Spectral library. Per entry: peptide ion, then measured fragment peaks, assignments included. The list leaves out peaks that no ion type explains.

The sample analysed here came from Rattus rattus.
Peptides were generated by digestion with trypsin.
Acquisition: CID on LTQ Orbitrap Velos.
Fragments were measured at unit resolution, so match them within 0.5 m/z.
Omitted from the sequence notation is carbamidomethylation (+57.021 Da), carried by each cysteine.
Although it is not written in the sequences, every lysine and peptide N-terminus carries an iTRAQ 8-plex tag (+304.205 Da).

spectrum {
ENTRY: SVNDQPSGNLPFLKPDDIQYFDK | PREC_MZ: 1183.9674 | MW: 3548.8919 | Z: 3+
"peak_mz","I(rel)","ion"
"392.37","1316","b1"
"433.35","734","y1-H2O"
"451.39","7393","y1"
"452.33","1189","y1 M+1"
"702.53","793","b4-H2O"
"720.54","3748","b4"
"848.58","3157","b5"
"876.64","1212","y4"
"987.63","757","y5-NH3"
"1117.60","1169","y6 or y13^2"
"1203.78","1321","b9"
"1204.61","917","b9 M+1"
"1232.76","809","y7"
"1288.84","1265","a10"
"1316.74","3975","b10"
"1444.84","10000","y9"
"1445.83","5239","y9 M+1"
"1532.94","1869","a12"
"1673.97","834","b13"
}
ID confidence: confident, 99%

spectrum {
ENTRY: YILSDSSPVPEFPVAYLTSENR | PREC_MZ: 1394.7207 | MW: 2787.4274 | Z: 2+
"peak_mz","I(rel)","ion"
"440.35","506","a1"
"468.30","1952","b1"
"581.35","1729","b2"
"694.55","1514","b3"
"763.51","461","b4-H2O"
"781.58","471","b4"
"882.56","620","y7"
"896.63","4028","b5"
"897.62","1392","b5 M+1"
"953.58","681","y8"
"983.62","798","b6"
"1034.66","553","y9-H2O"
"1052.62","1765","y9 or b7-H2O"
"1070.67","1573","b7"
"1071.64","578","b7 M+1"
"1149.66","3926","y10"
"1150.63","2438","y10 M+1"
"1238.71","719","a9"
"1266.74","3630","b9"
"1267.71","1913","b9 M+1"
"1296.69","2341","y11"
"1297.68","1432","y11 M+1"
"1492.79","1252","b11"
"1493.85","515","b11 M+1"
"1505.86","717","y13-NH3"
"1522.78","10000","y13"
"1523.76","7476","y13 M+1"
"1639.86","1222","b12"
"1640.87","1106","b12 M+1"
"1718.87","4753","y15"
"1719.88","4746","y15 M+1"
"1805.96","1190","y16"
"1806.98","1218","y16 M+1"
"1893.05","3667","y17"
"1894.05","3489","y17 M+1"
}
ID confidence: confident, 99%

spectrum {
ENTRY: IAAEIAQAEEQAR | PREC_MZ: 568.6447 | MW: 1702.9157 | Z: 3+
"peak_mz","I(rel)","ion"
"175.12","680","y1"
"246.23","1036","y2"
"345.40","973","b4^2"
"374.35","1577","y3"
"401.94","4917","b5^2"
"407.46","1026","y7-H2O^2"
"416.46","883","y7^2"
"418.41","1554","b1"
"437.47","7310","b6^2"
"451.71","776","y8^2"
"489.39","1278","b2"
"501.43","2786","b7^2"
"503.29","3623","y4"
"504.28","668","y4 M+1"
"536.99","10000","b8^2"
"601.62","1708","b9^2"
"614.34","637","y5-H2O"
"632.37","8071","y5"
"633.38","1882","y5 M+1"
"666.15","1118","b10^2"
"685.42","704","y6-H2O"
"689.48","6665","b4"
"690.49","1083","b4 M+1"
"703.40","5674","y6"
"704.41","1411","y6 M+1"
"730.11","1014","b11^2"
"765.71","5693","b12^2"
"802.61","4460","b5"
"803.54","1010","b5 M+1"
"813.43","651","y7-H2O"
"814.50","663","y7-NH3"
"831.49","3647","y7"
"832.47","1152","y7 M+1"
"873.64","1812","b6"
"874.65","606","b6 M+1"
"902.54","1401","y8"
"903.57","499","y8 M+1"
"1001.64","1125","b7"
}
ID confidence: confident, 99%

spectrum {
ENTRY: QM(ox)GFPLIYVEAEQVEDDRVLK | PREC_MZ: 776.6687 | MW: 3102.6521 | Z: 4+
"peak_mz","I(rel)","ion"
"451.37","3359","y1"
"467.92","1488","y5^2"
"498.02","1538","b6^2"
"525.59","2693","y6^2"
"564.44","6064","y2"
"565.43","1500","y2 M+1"
"590.04","4001","y7^2"
"639.60","3499","y8^2"
"784.48","5215","b4"
"803.79","5977","y11^2"
"850.33","1528","b12^2"
"868.29","10000","y12^2"
"917.87","4236","y13^2"
"963.43","2710","b14^2"
"994.63","3254","b6"
"999.39","6299","y14^2"
"1107.65","4932","b7"
"1108.69","2815","b7 M+1"
"1160.98","4744","y17^2"
"1161.71","2052","y7-NH3"
"1221.47","1720","b18^2"
"1270.76","2952","b8"
"1271.69","1649","b8 M+1"
}
ID confidence: confident, 99%

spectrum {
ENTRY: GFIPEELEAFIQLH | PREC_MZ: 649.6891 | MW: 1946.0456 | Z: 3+
"peak_mz","I(rel)","ion"
"269.26","815","y2"
"379.33","741","y3-H2O"
"380.29","1278","y3-NH3"
"397.30","2205","y3"
"398.39","356","y3 M+1"
"489.25","1060","b6^2"
"509.31","1390","b2"
"510.31","4233","y4"
"511.30","921","y4 M+1"
"545.98","3005","b7^2"
"610.51","5781","b8^2"
"622.43","10000","b3"
"623.44","2079","b3 M+1"
"657.41","3892","y5"
"658.41","1462","y5 M+1"
"663.61","2097","y11^2"
"719.60","5732","b10^2"
"728.48","4417","y6"
"729.47","1351","y6 M+1"
"776.22","4011","b11^2"
"839.92","567","b12^2"
"848.55","980","b5"
"857.52","2578","y7"
"858.52","1145","y7 M+1"
"896.83","2334","b13^2"
"970.60","351","y8"
"977.63","3313","b6"
"978.60","1343","b6 M+1"
"1090.71","385","b7"
"1290.78","515","b9"
}
ID confidence: confident, 99%